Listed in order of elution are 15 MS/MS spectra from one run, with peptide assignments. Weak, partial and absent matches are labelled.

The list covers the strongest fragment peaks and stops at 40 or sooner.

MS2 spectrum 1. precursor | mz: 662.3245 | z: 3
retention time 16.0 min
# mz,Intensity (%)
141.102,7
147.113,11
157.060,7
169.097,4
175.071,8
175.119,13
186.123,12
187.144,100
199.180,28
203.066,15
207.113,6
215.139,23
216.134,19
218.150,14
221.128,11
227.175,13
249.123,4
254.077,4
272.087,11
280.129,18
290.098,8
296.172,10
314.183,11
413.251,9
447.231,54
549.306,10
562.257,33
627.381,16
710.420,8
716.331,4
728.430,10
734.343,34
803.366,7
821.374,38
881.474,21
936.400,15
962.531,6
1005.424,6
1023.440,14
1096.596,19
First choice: TIQK(cam)VTFSSDSATDSNAR (65%); (cam)-TIQKVTFSSDSATDSNAR (5%); none of these (30%)
Labelled peaks for the first candidate: 157.06: int(SS-H2O), 175.07: int(SS), 175.12: y_1, 187.14: a_2, 203.07: int(SD), 215.14: b_2, 221.13: int(TF-CO), 249.12: int(TF), 272.09: int(SSD-H2O), 290.10: int(SSD), 314.18: int(QK(cam)), 413.25: int(QK(cam)V), 447.23: y_4, 562.26: y_5, 627.38: b_5, 710.42: b_6-H2O, 716.33: y_7-H2O, 728.43: b_6, 734.34: y_7, 803.37: y_8-H2O, 821.37: y_8, 936.40: y_9, 962.53: b_8, 1005.42: y_10-H2O, 1023.44: y_10

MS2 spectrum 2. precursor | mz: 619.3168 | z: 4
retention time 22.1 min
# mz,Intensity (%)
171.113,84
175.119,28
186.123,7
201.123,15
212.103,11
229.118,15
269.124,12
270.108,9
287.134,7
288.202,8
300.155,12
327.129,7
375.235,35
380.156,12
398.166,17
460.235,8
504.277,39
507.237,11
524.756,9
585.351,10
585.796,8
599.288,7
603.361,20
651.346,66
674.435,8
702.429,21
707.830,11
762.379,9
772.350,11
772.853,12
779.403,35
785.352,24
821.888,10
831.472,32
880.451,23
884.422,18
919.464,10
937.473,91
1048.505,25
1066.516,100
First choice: RLVFSVEVEDETGKVGEGTHER via the M+1 peak (90%)
Labelled peaks: 175.12: y_1, 287.13: y_2-NH3, 585.35: b_5-H2O, 585.80: y_11++, 599.29: y_5, 603.36: b_5, 674.44: a_6, 702.43: b_6, 707.83: y_13++, 772.35: y_14++, 772.85: y_14++ 13C, 785.35: y_7, 821.89: y_15++, 831.47: b_7, 884.42: y_8

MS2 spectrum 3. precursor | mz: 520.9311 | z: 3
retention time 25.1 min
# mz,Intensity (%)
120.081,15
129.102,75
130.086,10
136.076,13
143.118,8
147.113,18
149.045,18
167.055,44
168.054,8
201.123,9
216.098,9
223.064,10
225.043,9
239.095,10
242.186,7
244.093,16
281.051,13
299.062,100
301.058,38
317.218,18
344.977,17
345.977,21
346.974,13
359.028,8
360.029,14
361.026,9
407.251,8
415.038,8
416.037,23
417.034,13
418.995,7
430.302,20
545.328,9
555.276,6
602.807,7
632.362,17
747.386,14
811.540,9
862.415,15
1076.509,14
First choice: (cam)-ADLKDVDDSDLGLK (70%); none of these (30%)
Labelled peaks: 129.10: y_1-H2O, 130.09: y_1-NH3, 147.11: y_1, 216.10: a_2, 242.19: y_2-H2O, 244.09: b_2, 317.22: y_3, 430.30: y_4, 545.33: y_5, 602.81: y_11++, 632.36: y_6, 747.39: y_7, 862.42: y_8, 1076.51: y_10

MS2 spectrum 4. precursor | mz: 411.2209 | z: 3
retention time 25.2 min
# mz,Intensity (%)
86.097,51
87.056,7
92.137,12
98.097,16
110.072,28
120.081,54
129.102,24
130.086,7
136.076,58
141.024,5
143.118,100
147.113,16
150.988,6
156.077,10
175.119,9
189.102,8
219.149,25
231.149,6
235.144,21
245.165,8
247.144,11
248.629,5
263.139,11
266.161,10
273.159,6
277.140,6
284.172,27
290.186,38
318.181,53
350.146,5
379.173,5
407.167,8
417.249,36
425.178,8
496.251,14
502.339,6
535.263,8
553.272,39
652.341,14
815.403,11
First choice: (cam)-LFVYVGPDHK (70%); none of these (30%)
Labelled peaks: 86.10: Imm-L/I, 110.07: Imm-H, 120.08: Imm-F, 129.10: y_1-H2O, 130.09: y_1-NH3, 136.08: Imm-Y, 143.12: a_1, 147.11: y_1, 219.15: int(FV-CO), 235.14: int(VY-CO), 247.14: int(FV), 248.63: y_4++, 263.14: int(VY), 266.16: y_2-H2O, 277.14: y_5++, 284.17: y_2, 290.19: a_2, 318.18: b_2, 350.15: int(PDH), 407.17: int(GPDH), 417.25: b_3, 496.25: y_4, 535.26: y_5-H2O, 553.27: y_5, 652.34: y_6, 815.40: y_7

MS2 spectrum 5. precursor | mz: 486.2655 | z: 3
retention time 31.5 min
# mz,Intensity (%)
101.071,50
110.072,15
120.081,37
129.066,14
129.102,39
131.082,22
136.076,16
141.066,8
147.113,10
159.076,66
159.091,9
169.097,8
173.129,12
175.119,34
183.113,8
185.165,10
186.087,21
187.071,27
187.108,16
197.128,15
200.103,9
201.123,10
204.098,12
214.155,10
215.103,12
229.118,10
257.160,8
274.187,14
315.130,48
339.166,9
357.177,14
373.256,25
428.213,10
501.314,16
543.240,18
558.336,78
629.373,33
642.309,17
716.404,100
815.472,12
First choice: N(deam)AQIDVVSAGQVVR (75%); NAQ(deam)IDVVSAGQVVR (20%)
Labelled peaks for the first candidate: 101.07: Imm-Q, 129.07: int(AG), 159.08: a_2, 169.10: int(VS-H2O), 175.12: y_1, 186.09: int(GQ), 187.07: b_2, 187.11: int(VS), 200.10: int(AQ), 201.12: int(ID-CO), 215.10: int(DV), 229.12: int(ID), 257.16: y_2-NH3, 274.19: y_2, 315.13: b_3, 357.18: int(QID), 373.26: y_3, 428.21: b_4, 501.31: y_4, 543.24: b_5, 558.34: y_5, 629.37: y_6, 642.31: b_6, 716.40: y_7, 815.47: y_8

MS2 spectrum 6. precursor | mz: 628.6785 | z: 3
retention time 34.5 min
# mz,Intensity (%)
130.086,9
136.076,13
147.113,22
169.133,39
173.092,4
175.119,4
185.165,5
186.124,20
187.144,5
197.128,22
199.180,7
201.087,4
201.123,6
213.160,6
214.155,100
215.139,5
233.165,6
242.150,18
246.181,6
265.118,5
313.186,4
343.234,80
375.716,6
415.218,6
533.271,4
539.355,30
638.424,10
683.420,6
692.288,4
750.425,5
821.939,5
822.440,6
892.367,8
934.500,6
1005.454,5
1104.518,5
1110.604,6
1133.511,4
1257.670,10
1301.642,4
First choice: (cam)-AIAEGKFDDEIVPVPVK (70%); none of these (30%)
Labelled peaks: 130.09: y_1-NH3, 147.11: y_1, 169.13: int(VP-CO), 173.09: int(AE-CO), 185.17: int(IV-CO), 186.12: int(GK), 197.13: int(VP), 201.09: int(AE), 213.16: int(IV), 214.16: a_2, 242.15: b_2, 246.18: y_2, 313.19: b_3, 343.23: y_3, 539.36: y_5, 638.42: y_6, 821.94: y_15++, 822.44: y_15++ 13C, 1110.60: y_10, 1133.51: b_10, 1257.67: y_11

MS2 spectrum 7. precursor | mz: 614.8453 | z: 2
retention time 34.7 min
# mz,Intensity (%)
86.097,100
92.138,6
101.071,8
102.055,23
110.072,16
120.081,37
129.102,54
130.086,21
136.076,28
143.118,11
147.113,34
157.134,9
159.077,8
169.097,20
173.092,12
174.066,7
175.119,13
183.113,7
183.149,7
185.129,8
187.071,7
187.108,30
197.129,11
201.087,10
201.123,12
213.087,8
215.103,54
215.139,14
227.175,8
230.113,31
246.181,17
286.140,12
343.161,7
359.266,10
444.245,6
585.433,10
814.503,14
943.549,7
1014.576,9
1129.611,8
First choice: VDAENN(deam)LLLVK (60%); VDAEN(deam)NLLLVK (35%)
Labelled peaks for the first candidate: 86.10: Imm-L/I, 102.06: Imm-E, 129.10: y_1-H2O, 130.09: y_1-NH3, 147.11: y_1, 159.08: int(DA-CO), 173.09: int(AE-CO), 187.07: int(DA), 187.11: a_2, 201.09: int(AE), 215.10: b_2, 227.18: int(LL), 246.18: y_2, 286.14: b_3, 343.16: int(NN(deam)L), 359.27: y_3, 585.43: y_5, 814.50: y_7, 943.55: y_8, 1014.58: y_9, 1129.61: y_10

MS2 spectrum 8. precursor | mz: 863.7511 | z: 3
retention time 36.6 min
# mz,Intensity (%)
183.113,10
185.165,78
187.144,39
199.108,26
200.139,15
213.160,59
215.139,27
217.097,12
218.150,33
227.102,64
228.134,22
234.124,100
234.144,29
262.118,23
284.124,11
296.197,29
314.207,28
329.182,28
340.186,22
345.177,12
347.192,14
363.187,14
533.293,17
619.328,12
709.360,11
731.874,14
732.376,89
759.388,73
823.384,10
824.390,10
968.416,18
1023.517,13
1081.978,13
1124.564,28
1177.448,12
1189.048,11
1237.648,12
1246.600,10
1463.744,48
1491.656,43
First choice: VLTLNLGYSHPVEM(diox)EDPEGLESK (40%); none of these (60%)
Labelled peaks: 185.17: a_2, 213.16: b_2, 234.14: y_2, 284.12: int(PEG), 296.20: b_3-H2O, 314.21: b_3, 329.18: int(TLN), 345.18: y_3-H2O, 363.19: y_3, 533.29: y_5, 759.39: y_7, 968.42: y_17++, 1081.98: y_19++, 1189.05: y_21++, 1491.66: y_13

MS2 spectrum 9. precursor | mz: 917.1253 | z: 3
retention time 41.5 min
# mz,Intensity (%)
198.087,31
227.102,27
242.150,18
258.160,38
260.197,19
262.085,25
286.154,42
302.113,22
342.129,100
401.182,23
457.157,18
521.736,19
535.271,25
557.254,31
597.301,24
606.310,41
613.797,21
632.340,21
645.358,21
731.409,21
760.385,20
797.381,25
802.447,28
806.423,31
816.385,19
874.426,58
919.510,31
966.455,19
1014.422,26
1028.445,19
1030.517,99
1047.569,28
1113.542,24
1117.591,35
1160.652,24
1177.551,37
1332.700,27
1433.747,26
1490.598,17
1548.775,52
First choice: GLKVDAFALSDPEDIM(ox)GVNDQEQLK via the M+1 peak (90%)
Labelled peaks: 260.20: y_2, 342.13: int(DPE), 457.16: int(DPED), 645.36: y_5, 731.41: b_7, 760.39: y_6, 802.45: b_8, 816.39: y_14++, 874.43: y_7, 1030.52: y_9, 1117.59: b_11, 1177.55: y_10

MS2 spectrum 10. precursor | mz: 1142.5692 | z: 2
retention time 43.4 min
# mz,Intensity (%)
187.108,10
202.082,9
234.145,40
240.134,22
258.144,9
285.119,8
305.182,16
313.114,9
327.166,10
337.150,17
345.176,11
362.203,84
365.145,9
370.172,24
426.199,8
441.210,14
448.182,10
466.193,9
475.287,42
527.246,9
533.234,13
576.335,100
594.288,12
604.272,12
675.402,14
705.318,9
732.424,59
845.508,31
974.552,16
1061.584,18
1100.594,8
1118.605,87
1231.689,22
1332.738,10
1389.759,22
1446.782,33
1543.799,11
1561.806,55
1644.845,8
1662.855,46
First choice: ASVSGGYTN(deam)GGTIGSELGVTLGASK (99%)
Labelled peaks: 187.11: int(SV), 202.08: int(SGG), 234.15: y_2, 240.13: b_3-H2O, 258.14: b_3, 305.18: y_3, 327.17: b_4-H2O, 345.18: b_4, 362.20: y_4, 365.15: int(SGGY), 441.21: b_6-H2O, 475.29: y_5, 576.34: y_6, 604.27: b_7-H2O, 675.40: y_7, 705.32: b_8-H2O, 732.42: y_8, 845.51: y_9, 974.55: y_10, 1061.58: y_11, 1100.59: y_12-H2O, 1118.61: y_12, 1231.69: y_13, 1332.74: y_14, 1389.76: y_15, 1446.78: y_16, 1543.80: y_17-H2O, 1561.81: y_17, 1644.85: y_18-H2O, 1662.86: y_18

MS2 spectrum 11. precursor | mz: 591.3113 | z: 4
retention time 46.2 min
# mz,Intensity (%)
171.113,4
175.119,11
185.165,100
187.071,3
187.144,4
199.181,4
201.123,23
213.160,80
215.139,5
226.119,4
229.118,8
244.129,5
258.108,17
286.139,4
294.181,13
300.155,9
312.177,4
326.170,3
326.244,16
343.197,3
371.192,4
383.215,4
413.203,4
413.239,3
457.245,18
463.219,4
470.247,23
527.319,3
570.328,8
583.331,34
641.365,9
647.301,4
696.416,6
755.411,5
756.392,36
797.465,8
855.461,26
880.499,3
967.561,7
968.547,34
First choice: AADILDKLGIDYEM(ox)TIISAHR via the M+1 peak (90%)
Labelled peaks: 175.12: y_1, 258.11: b_3, 312.18: y_2, 343.20: a_4, 371.19: b_4, 383.22: y_3, 470.25: y_4, 583.33: y_5, 696.42: y_6, 797.47: y_7, 880.50: y_8-CH4SO

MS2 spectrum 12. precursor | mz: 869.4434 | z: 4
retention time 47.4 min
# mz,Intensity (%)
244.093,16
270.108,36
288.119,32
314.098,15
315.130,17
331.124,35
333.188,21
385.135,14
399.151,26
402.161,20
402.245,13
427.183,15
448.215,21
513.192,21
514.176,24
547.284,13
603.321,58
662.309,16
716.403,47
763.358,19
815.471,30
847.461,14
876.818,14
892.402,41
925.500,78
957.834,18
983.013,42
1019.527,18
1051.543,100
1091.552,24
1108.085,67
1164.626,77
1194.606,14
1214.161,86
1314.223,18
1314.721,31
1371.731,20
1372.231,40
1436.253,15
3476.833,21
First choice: AESENAEDSIVLLHDGVRPFVSYEVISNNIR via the M+2 peak (98%)
Labelled peaks: 244.09: int(EN), 270.11: b_3-H2O, 288.12: b_3, 315.13: int(ENA), 331.12: int(SEN), 399.15: b_4-H2O, 402.16: int(SENA), 402.25: y_3, 513.19: b_5-H2O, 514.18: b_5-NH3, 603.32: y_5, 716.40: y_6, 815.47: y_7, 847.46: y_14++, 925.50: y_16++, 957.83: y_25+++, 983.01: y_17++, 1019.53: y_27+++, 1051.54: y_18++, 1091.55: y_29+++, 1108.09: y_19++, 1164.63: y_20++, 1194.61: y_10, 1214.16: y_21++, 1314.22: y_23++, 1314.72: y_23++ 13C, 1371.73: y_24++, 1372.23: y_24++ 13C, 1436.25: y_25++

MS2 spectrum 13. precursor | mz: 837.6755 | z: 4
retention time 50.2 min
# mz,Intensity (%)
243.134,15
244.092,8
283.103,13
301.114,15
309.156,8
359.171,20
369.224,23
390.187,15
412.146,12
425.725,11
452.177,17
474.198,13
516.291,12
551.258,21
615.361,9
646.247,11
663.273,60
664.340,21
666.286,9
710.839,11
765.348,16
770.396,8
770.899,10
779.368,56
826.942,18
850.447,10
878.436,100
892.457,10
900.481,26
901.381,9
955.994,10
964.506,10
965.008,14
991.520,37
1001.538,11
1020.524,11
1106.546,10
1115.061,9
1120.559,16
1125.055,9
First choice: LIYDEKMAAVSSSVN(deam)VITTFGELNGKAGEFR (45%); none of these (55%)
Labelled peaks: 878.44: y_8, 991.52: y_9, 1020.52: y_19++, 1120.56: y_10

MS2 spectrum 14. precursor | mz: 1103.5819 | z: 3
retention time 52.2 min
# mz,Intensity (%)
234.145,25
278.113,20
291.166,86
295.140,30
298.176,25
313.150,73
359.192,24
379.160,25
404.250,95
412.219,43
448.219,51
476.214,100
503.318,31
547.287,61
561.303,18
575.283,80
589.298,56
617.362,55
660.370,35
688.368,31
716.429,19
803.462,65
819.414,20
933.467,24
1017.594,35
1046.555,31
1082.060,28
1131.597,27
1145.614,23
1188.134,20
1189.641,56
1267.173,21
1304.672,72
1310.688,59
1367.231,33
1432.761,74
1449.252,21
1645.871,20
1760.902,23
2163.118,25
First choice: VPTNYISSALVTTSLDNVKDGDTISVNVLGSK via the M+1 peak (99%)
Labelled peaks: 234.15: y_2, 278.11: int(NY), 291.17: y_3, 295.14: int(PTN-H2O), 298.18: b_3, 313.15: int(PTN), 359.19: int(ISSA), 379.16: int(TNY), 404.25: y_4, 412.22: b_4, 476.21: int(PTNY), 503.32: y_5, 547.29: a_5, 575.28: b_5, 589.30: int(PTNYI), 617.36: y_6, 660.37: a_6, 688.37: b_6, 716.43: y_7, 803.46: y_8, 933.47: b_9, 1017.59: y_10, 1046.56: b_10, 1082.06: y_21++, 1131.60: y_22++, 1145.61: b_11, 1188.13: y_23++, 1189.64: y_12, 1267.17: y_25++, 1304.67: y_13, 1310.69: y_26++, 1367.23: y_27++, 1432.76: y_14, 1645.87: y_16, 1760.90: y_17, 2163.12: y_21

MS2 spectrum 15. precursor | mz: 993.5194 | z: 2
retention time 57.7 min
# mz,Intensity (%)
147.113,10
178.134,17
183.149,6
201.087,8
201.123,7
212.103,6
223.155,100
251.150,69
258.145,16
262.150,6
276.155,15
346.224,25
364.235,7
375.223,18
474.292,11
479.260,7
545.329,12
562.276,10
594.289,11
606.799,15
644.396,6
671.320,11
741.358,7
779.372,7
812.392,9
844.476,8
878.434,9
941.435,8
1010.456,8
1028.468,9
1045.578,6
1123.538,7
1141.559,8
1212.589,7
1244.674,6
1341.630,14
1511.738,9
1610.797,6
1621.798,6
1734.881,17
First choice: HILDDFAESLAEVAVVEK via the M+1 peak (99%)
Labelled peaks: 147.11: y_1, 201.09: int(AE), 201.12: int(SL), 223.16: a_2, 251.15: b_2, 258.15: y_2-H2O, 276.16: y_2, 346.22: b_3-H2O, 364.24: b_3, 375.22: y_3, 474.29: y_4, 479.26: b_4, 545.33: y_5, 562.28: b_10-H2O++, 594.29: b_5, 606.80: b_11++, 644.40: y_6, 671.32: b_12++, 741.36: b_6, 812.39: b_7, 844.48: y_8, 941.44: b_8, 1010.46: b_9-H2O, 1028.47: b_9, 1123.54: b_10-H2O, 1141.56: b_10, 1212.59: b_11, 1244.67: y_12, 1341.63: b_12, 1511.74: b_14, 1610.80: b_15, 1621.80: y_15, 1734.88: y_16

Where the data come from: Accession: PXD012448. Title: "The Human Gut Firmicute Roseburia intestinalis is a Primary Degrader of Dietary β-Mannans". The sample was obtained from Roseburia intestinalis L1-82. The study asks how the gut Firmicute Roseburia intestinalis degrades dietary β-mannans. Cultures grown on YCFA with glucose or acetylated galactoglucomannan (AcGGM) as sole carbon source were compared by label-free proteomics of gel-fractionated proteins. Proteolysis was carried out with trypsin. Spectra from Q Exactive, fragmentation method HCD.